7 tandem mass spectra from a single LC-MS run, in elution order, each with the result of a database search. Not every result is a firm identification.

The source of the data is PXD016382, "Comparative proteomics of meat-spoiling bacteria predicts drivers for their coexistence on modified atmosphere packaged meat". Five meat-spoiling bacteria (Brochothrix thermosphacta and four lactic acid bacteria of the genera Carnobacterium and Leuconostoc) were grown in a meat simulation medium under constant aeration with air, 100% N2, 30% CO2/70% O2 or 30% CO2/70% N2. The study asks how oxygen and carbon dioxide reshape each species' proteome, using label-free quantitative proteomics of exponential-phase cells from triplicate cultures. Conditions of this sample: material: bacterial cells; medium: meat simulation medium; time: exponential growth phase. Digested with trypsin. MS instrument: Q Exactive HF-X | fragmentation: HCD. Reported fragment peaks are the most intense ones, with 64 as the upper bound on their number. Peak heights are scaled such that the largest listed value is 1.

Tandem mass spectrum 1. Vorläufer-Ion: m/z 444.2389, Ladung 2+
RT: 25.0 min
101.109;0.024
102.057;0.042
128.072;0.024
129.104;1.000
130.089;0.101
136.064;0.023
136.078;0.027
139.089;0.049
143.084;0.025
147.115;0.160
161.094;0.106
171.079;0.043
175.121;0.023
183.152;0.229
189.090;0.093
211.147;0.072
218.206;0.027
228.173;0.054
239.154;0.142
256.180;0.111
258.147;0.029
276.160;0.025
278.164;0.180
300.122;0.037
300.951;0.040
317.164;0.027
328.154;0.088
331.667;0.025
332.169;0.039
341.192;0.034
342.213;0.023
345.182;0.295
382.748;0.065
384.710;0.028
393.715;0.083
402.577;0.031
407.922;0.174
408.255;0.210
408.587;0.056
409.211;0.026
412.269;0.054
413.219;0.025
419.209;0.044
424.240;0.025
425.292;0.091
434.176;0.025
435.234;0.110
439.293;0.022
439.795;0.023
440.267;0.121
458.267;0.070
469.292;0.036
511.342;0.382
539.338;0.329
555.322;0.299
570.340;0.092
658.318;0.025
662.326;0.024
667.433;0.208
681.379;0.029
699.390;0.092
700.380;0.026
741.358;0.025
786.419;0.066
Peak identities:
101.109: Imm-K
102.057: Imm-E
129.104: y1-H2O
130.089: y1-NH3
147.115: y1
161.094: a2
171.079: b2-H2O
189.090: b2
300.122: b3-H2O
341.192: y6-H2O²⁺
384.710: y7-H2O²⁺
393.715: y7²⁺
412.269: y3
435.234: p-H2O²⁺
469.292: y4
570.340: y5
681.379: y6-H2O
699.390: y6
741.358: b7
786.419: y7
Proposed peptide: TSETGHKK, 99%
Calculated monoisotopic mass: 886.4508 Da | Observed mass: 886.463 Da

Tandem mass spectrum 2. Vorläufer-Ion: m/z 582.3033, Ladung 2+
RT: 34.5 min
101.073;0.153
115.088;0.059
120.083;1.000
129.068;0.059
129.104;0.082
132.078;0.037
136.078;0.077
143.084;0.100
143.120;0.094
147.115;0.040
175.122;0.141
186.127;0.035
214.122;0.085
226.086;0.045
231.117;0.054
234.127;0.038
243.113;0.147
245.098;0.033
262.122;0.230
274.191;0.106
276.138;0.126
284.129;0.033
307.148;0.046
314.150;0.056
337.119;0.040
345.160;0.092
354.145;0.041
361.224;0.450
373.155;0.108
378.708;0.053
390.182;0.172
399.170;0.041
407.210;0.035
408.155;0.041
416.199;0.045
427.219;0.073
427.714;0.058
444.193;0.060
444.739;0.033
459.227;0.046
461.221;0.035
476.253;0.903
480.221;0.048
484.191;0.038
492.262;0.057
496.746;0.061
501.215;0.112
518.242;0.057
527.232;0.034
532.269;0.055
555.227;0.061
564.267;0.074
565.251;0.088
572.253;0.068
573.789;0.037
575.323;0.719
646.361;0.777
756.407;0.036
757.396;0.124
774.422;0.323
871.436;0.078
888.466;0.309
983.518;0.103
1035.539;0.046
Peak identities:
101.073: a2
120.083: Imm-F
129.068: b2
175.122: y1
234.127: internal FN-CO
243.113: internal NQ
262.122: internal FN
274.191: y2
276.138: b3
314.150: internal NQA
361.224: y3
373.155: b4-NH3
378.708: y7-H2O²⁺
390.182: b4
444.739: y8²⁺
459.227: y4-NH3
461.221: internal AFNQ
476.253: y4
501.215: b5-NH3
518.242: b5
572.253: b6-NH3
573.789: p-NH3²⁺
575.323: y5
646.361: y6
756.407: y7-H2O
757.396: y7-NH3
774.422: y7
871.436: y8-NH3
888.466: y8
1035.539: y9
Proposed peptide: GAFNQAVN[Deamidated]SVR, 99%
Calculated monoisotopic mass: 1162.5731 Da | Observed mass: 1162.592 Da

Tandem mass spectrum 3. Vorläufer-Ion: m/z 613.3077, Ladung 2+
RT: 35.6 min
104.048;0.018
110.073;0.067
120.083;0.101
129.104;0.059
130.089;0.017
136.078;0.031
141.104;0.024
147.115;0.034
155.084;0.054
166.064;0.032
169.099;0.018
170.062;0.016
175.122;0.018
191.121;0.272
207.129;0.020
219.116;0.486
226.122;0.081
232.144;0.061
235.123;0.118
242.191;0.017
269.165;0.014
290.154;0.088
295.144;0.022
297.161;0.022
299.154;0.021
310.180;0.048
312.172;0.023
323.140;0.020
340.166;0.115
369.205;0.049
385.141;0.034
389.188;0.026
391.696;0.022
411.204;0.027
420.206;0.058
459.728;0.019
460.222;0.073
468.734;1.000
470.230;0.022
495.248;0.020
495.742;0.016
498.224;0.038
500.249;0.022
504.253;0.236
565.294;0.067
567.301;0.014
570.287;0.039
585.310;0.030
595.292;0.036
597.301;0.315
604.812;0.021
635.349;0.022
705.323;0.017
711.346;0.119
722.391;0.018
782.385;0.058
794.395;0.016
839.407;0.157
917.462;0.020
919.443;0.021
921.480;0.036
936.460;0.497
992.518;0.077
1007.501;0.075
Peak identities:
110.073: Imm-H
120.083: Imm-F
141.104: internal AP-CO
155.084: internal PG
169.099: internal AP
175.122: y1
191.121: a2
219.116: b2
226.122: internal APG
232.144: y2
290.154: b3
297.161: internal APGA
340.166: internal PGAN
369.205: y3
391.696: y7²⁺
420.206: y8²⁺
460.222: y9-NH3²⁺
468.734: y9²⁺
495.742: y10-NH3²⁺
500.249: y4
504.253: y10²⁺
597.301: y5
711.346: y6
782.385: y7
839.407: y8
936.460: y9
1007.501: y10
Proposed peptide: AFAPGANPMHGR, 99%
Calculated monoisotopic mass: 1224.5822 Da | Observed mass: 1224.601 Da

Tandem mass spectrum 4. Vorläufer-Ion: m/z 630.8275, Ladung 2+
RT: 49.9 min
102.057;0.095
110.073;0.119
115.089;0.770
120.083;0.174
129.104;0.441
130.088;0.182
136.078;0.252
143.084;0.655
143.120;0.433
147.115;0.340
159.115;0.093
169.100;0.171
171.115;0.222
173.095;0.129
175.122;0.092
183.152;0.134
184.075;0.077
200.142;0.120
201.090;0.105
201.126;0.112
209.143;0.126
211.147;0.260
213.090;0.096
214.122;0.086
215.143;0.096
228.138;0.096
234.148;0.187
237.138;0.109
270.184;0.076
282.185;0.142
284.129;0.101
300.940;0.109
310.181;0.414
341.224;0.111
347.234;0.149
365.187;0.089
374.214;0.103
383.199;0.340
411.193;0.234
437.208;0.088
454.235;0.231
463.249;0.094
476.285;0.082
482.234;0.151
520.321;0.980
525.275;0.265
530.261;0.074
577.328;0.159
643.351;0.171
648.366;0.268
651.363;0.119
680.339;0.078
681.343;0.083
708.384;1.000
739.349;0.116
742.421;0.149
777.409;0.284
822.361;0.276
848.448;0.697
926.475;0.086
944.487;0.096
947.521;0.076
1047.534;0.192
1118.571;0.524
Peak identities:
102.057: Imm-E
115.089: a2
129.104: y1-H2O
130.088: y1-NH3
136.078: Imm-Y
143.084: b2
147.115: y1
214.122: b3
310.181: y2
374.214: internal PLY
411.193: internal AD[Dehydrated]EL
520.321: y4
651.363: y5
708.384: y6
1047.534: y9
1118.571: y10
Proposed peptide: AAAD[Dehydrated]ELGMPLYK, 60%; AAADE[Dehydrated]LGMPLYK, 25%
These differ only in where the modification sits.
Observed mass: 1259.640 Da

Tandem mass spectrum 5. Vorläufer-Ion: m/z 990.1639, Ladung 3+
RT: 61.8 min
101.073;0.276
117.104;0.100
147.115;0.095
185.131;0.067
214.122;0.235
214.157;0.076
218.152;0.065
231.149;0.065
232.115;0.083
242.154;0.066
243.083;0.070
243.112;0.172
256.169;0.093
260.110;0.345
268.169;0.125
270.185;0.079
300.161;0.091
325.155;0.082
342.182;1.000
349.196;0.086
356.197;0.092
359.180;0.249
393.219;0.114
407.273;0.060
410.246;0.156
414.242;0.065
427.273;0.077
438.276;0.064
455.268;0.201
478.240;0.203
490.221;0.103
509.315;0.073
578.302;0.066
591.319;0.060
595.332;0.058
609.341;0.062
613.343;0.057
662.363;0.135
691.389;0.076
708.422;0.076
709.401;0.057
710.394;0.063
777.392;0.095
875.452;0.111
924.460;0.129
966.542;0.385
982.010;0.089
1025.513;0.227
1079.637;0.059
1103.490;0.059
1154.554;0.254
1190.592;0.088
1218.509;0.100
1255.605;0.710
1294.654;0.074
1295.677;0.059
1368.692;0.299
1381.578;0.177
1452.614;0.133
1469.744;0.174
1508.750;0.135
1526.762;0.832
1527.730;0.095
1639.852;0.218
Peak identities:
101.073: Imm-Q
147.115: y1
232.115: a2
260.110: b2
359.180: b3
407.273: y3
490.221: b4
966.542: y8
1079.637: y9
Proposed peptide: VC[Carbamidomethyl]VMVNSLMHNQQM[Oxidation]EAIPDYLAFLK isolated at M+1, 50%; VC[Carbamidomethyl]VMVNSLM[Oxidation]HNQQMEAIPDYLAFLK isolated at M+1, 15%; VC[Carbamidomethyl]VMVNSLMHN[Deamidated]QQM[Oxidation]EAIPDYLAFLK, 10%; VC[Carbamidomethyl]VMVN[Deamidated]SLMHNQQM[Oxidation]EAIPDYLAFLK, 10%
Observed mass: 2967.470 Da (M+1 peak)

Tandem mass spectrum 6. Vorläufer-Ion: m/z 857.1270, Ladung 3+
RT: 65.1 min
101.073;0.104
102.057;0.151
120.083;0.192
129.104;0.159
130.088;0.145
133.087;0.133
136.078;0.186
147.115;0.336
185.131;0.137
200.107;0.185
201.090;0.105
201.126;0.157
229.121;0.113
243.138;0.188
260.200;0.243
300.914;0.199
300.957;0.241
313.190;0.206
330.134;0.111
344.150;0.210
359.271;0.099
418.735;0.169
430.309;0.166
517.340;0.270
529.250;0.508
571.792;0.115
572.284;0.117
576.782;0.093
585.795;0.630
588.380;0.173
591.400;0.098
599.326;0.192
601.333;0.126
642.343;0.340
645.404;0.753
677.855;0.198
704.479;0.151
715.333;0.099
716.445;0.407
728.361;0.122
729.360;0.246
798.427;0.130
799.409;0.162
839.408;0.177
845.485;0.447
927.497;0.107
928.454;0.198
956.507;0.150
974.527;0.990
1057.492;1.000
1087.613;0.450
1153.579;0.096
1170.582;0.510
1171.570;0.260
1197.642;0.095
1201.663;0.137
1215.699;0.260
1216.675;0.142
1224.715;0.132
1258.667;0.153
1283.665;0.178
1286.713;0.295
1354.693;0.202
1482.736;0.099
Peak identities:
101.073: Imm-Q
102.057: a1
129.104: y1-H2O
130.088: y1-NH3
147.115: y1
185.131: internal LA
200.107: internal AQ
201.090: b2
243.138: internal EI
260.200: y2
313.190: internal LAQ
330.134: internal EAE
359.271: y3
430.309: y4
517.340: y5
529.250: b10²⁺
576.782: b11-H2O²⁺
585.795: b11²⁺
588.380: y6
599.326: b6
642.343: b12²⁺
645.404: y7
677.855: b13²⁺
716.445: y8
728.361: b7
798.427: b15²⁺
799.409: b8
845.485: y9
928.454: b9
956.507: y10-H2O
974.527: y10
1057.492: b10
1087.613: y11
1170.582: b11
1283.665: b12
1286.713: y13
1354.693: b13
Proposed peptide: EAAAK[Carbamidomethyl]AEAEEILAQLEEAGASAVIK, 40%
Observed mass: 2568.359 Da

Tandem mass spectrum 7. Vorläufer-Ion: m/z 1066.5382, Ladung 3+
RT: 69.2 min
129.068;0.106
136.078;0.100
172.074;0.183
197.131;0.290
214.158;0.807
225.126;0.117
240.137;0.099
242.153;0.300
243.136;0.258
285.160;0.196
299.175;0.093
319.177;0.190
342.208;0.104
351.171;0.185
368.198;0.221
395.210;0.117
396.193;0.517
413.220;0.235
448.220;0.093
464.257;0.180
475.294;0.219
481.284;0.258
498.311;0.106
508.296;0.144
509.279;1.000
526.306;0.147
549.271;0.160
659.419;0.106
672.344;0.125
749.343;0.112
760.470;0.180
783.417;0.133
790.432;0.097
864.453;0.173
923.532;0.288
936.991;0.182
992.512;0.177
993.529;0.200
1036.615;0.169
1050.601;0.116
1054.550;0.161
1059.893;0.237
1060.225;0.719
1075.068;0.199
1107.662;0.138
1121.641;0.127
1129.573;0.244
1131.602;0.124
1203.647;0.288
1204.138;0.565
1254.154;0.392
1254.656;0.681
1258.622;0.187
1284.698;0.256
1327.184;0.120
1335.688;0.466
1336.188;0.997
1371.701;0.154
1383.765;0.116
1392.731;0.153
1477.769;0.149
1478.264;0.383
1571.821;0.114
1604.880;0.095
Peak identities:
136.078: Imm-Y
225.126: b2-H2O
243.136: b2
342.208: b3
475.294: y4
659.419: y6
760.470: y7
783.417: b7
923.532: y8
1036.615: y9
1107.662: y10
Proposed peptide: LEVPC[Carbamidomethyl]AIEEELFENESEAALYTAITQVK isolated at M+1, 45%; LEVPC[Carbamidomethyl]AIEEELFEN[Deamidated]ESEAALYTAITQVK, 45%
A deamidated peptide is hard to tell from a heavier isotope of the unmodified one.
Observed mass: 3196.593 Da (M+1 peak)